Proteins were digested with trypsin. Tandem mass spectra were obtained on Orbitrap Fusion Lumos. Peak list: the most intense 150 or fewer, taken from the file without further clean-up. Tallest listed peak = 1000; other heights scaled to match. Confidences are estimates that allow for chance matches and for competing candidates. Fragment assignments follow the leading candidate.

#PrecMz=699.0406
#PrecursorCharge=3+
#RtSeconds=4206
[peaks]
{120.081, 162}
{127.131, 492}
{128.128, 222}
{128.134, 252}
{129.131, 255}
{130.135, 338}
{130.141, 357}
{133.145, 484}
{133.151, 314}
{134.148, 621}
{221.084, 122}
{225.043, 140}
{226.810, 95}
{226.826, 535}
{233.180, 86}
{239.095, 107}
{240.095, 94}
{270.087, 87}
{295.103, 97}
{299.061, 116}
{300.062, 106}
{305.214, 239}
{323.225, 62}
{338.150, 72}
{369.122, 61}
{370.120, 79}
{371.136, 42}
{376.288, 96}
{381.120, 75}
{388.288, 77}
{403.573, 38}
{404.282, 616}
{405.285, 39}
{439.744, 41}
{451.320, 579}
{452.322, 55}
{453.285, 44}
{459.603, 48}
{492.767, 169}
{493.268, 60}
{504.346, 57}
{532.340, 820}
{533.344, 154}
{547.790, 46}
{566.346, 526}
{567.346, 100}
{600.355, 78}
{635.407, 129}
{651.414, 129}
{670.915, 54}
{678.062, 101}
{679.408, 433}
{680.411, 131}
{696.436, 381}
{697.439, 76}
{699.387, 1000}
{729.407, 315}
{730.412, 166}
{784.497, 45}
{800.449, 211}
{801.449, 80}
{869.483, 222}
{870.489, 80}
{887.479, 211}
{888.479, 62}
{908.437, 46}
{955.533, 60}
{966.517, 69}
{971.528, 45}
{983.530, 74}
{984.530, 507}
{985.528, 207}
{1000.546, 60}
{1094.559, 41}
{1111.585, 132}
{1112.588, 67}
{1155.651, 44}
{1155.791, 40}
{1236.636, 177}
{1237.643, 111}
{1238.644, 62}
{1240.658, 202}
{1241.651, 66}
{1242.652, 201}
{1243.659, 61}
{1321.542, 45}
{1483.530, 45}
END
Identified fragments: 451.320 y1 +K(+304.21), 566.346 y2 +D, 729.407 y3 +Y, 800.449 y4 +A, 887.479 y5 +S, 984.530 y6 +P, 492.767 y6(2+), 404.282 b1 +(+304.21)-V, 532.340 b2 +Q, 679.408 b3 +F, 869.483 b4 +W(+3.99), 983.530 b5 +N, 1111.585 b6 +Q, 547.790 y7-H2O(2+), 1094.559 b6-NH3, 376.288 a1, 504.346 a2, 651.414 a3, 955.533 a5, 338.150 int. FW(+3.99), 120.081 imm F, 305.214 tag ion, 127.131 reporter ion, 128.128 reporter ion, 128.134 reporter ion, 129.131 reporter ion, 130.135 reporter ion, 130.141 reporter ion, 133.145 reporter ion, 133.151 reporter ion, 134.148 reporter ion, 405.285 b1 M+1, 452.322 y1 M+1, 493.268 y6(2+) M+1, 533.344 b2 M+1, 567.346 y2 M+1, 680.411 b3 M+1, 730.412 y3 M+1, 801.449 y4 M+1, 870.489 b4 M+1, 888.479 y5 M+1, 985.528 y6 M+1, 1112.588 b6 M+1
Candidate: (+304.21)-VQFW(+3.99)NQPSAYDK(+304.21), very likely, 90%
Calculated mass: 2094.1031 Da | Precursor error: -1.5 ppm | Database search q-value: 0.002 | From protein: Uncharacterized protein (Bd2356, Q6MKN2) | Neutral mass: 2094.100 Da